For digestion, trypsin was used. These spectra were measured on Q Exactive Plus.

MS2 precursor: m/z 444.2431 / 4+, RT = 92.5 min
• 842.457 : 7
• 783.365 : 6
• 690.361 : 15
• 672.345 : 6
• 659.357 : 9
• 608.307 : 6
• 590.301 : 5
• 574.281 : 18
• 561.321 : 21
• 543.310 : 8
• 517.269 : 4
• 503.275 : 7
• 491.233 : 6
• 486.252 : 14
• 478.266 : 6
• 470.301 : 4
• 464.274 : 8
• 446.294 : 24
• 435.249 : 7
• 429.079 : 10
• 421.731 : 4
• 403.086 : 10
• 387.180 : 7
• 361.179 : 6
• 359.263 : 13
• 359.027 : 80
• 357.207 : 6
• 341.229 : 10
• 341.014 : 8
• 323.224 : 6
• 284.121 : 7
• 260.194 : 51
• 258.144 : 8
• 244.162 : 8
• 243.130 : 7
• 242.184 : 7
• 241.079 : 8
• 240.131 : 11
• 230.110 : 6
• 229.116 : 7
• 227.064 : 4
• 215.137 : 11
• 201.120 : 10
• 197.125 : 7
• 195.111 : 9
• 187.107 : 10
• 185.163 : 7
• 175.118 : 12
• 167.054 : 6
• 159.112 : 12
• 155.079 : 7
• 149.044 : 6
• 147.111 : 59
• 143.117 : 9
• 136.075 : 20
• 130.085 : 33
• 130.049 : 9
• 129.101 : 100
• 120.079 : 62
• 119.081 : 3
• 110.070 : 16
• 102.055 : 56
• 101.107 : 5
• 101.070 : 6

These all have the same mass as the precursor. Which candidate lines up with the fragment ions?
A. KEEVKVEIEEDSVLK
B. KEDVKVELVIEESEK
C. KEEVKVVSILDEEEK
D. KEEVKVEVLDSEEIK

A, KEEVKVEIEEDSVLK.

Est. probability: 99%
Peaks accounted for: 101.107 (a(1)), 102.055 (immonium E), 129.101 (y(1)-H2O), 130.085 (y(1)-NH3), 147.111 (y(1)), 215.137 (y(4)-NH3(2+)), 240.131 (b(2)-H2O), 242.184 (y(2)-H2O), 258.144 (b(2)), 260.194 (y(2)), 357.207 (b(6)(2+)), 359.263 (y(3)), 387.180 (b(3)), 421.731 (b(7)(2+)), 446.294 (y(4)), 478.266 (b(8)(2+)), 486.252 (b(4)), 543.310 (y(5)-H2O), 561.321 (y(5)), 672.345 (y(6)-H2O), 690.361 (y(6)), 842.457 (b(7))